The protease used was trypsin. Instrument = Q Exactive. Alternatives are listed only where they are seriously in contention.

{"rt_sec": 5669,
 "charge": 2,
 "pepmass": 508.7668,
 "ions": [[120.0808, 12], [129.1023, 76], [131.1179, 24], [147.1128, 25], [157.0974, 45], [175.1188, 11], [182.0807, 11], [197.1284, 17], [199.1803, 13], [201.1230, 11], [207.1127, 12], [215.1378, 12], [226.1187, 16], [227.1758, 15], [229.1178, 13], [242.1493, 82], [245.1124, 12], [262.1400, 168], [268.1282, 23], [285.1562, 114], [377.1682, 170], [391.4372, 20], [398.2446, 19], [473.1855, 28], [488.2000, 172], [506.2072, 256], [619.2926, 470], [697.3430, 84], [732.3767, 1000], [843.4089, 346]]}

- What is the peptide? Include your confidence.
  [+43.0058]-LQLLEDDK
How sure: 0.90
Other contenders: n/a

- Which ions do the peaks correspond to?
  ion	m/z
a1	129.1023
y1	147.1128
b1	157.0974
int. LL-CO	199.1803
int. LL	227.1758
int. QL	242.1493
y2-NH3	245.1124
y2	262.1400
b2-NH3	268.1282
b2	285.1562
y3	377.1682
b3	398.2446
int. LEDD	473.1855
y4-H2O	488.2000
y4	506.2072
y5	619.2926
y6	732.3767
y7-NH3	843.4089

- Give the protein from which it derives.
  Poly [ADP-ribose] polymerase 1 (PARP1, P09874), residues 572 to 579.